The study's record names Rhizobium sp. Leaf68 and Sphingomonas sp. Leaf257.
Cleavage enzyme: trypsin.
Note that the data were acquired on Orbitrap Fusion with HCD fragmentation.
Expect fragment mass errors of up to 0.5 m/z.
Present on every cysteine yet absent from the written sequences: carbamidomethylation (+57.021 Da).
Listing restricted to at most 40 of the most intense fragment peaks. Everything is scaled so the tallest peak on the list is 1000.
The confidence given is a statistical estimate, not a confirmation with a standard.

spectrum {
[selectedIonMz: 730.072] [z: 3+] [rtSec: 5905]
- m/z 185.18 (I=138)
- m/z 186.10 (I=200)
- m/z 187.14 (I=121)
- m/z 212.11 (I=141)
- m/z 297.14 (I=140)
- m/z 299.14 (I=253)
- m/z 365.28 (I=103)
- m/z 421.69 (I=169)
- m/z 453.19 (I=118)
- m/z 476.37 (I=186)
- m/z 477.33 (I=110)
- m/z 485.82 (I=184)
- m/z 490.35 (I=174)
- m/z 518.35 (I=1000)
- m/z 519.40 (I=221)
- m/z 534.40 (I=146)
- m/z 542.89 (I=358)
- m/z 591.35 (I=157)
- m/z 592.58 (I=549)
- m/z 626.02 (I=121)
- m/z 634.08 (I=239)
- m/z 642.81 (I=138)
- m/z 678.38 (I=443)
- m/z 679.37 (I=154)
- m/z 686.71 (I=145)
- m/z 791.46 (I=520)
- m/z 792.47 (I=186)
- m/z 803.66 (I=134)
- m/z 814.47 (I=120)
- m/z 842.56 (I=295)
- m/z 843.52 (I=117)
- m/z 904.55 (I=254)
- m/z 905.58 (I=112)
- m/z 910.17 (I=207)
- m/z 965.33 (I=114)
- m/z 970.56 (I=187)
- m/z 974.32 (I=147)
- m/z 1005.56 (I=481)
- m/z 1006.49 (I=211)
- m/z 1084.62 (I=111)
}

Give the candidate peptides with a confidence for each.
RTFLPNLQNVTLISDSLEK [almost certain, 99%]

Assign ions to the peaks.
b6++ at 365.28, y4+ at 476.37, b8++ at 485.82, a4+ at 490.35, b4+ at 518.35, b4+ iso1 at 519.40, b9++ at 542.89, y5+ at 591.35, b10++ at 592.58, b11-H2O++ at 634.08, b11++ at 642.81, y6+ at 678.38, y6+ iso1 at 679.37, y7+ at 791.46, y7+ iso1 at 792.47, b7+ at 842.56, b7+ iso1 at 843.52, y8+ at 904.55, y8+ iso1 at 905.58, b8+ at 970.56, y9+ at 1005.56, y9+ iso1 at 1006.49, b9+ at 1084.62

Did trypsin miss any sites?
1, on the C-terminal side of R1.

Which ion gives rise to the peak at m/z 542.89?
The ion at m/z 542.89 is b9++, corresponding to the first 9 residues (RTFLPNLQN), charge 2+.

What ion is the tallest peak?
The peak at m/z 518.35 comes from b4+, that is, the first 4 residues (RTFL), charge 1+.